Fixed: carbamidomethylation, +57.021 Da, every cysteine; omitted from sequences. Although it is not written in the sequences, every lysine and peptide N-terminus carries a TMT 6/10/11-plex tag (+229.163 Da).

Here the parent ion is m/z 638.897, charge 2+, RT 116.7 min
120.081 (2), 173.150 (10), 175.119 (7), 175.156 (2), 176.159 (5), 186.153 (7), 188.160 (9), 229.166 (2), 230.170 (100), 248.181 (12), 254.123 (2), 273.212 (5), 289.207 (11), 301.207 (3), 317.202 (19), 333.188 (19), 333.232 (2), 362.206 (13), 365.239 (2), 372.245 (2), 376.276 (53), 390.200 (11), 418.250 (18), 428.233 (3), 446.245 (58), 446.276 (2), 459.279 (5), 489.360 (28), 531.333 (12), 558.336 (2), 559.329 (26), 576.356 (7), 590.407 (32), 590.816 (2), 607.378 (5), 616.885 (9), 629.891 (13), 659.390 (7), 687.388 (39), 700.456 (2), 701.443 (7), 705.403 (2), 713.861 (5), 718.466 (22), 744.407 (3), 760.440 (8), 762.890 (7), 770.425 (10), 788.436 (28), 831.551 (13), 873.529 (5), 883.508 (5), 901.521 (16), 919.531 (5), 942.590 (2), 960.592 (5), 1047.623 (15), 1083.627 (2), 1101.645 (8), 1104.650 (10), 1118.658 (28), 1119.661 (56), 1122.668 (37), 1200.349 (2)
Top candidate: SEIQTLK
Confidence: 0.99
PTMs: only the fixed ones | Chemical formula: C51[13C]8H103N11[15N]2O17 | Calculated mass: 1275.7804 Da | Intensity explained: 62% | Source protein: E3 ubiquitin/ISG15 ligase TRIM25 (TRIM25, Q14258) | Protein positions: 286-292 | Stretches of unproven order: none
Marked peaks: {"whole tag": 230.170, "a(1)+": 289.207, "b(1)+": 317.202, "y(1)+": 376.276, "a(2)+": 418.250, "b(2)-H2O+": 428.233, "b(2)+": 446.245, "y(2)+": 489.360, "a(3)+": 531.333, "b(3)+": 559.329, "y(3)+": 590.407, "prec-H2O++": 629.891, "a(4)+": 659.390, "b(4)+": 687.388, "y(4)-H2O+": 700.456, "y(4)-NH3+": 701.443, "y(4)+": 718.466, "a(5)+": 760.440, "b(5)-H2O+": 770.425, "b(5)+": 788.436, "y(5)+": 831.551, "a(6)+": 873.529, "b(6)-H2O+": 883.508, "b(6)+": 901.521, "y(6)-H2O+": 942.590, "y(6)+": 960.592}

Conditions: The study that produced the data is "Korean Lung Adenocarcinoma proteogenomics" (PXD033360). This one is from Homo sapiens. Recorded for this sample: material: lung tissue; clinical group: never-smoker lung adenocarcinoma without EGFR or ALK alteration; extract: tryptic peptides, high-pH reversed-phase fraction, global proteome; fraction: 20. Proteins were digested with trypsin. Acquired on Q Exactive with HCD.